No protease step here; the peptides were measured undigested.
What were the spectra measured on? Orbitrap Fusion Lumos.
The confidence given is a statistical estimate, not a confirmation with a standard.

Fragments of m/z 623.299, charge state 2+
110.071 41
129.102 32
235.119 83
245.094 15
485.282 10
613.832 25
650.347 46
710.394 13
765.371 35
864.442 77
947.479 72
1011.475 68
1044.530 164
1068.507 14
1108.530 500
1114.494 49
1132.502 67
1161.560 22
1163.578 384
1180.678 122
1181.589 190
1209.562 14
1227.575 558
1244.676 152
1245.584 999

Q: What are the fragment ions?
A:
m/z 1245.584: prec
m/z 1108.530: y10
m/z 1044.530: y10-64
m/z 235.119: b2
m/z 864.442: y8
m/z 947.479: y9-64
m/z 1011.475: y9
m/z 1114.494: b10
m/z 650.347: y6
m/z 110.071: H immonium
m/z 765.371: y7

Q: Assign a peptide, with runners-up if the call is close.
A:
1) HPM[Oxidation]VDSSTSRL, probability 99%

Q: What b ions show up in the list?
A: b2 and b10.

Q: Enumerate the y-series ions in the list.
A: y6, y7, y8, y9 and y10.

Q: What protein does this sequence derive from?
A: Chitinase-3-like protein 2 (CHI3L2, Q15782), residues 112 to 122.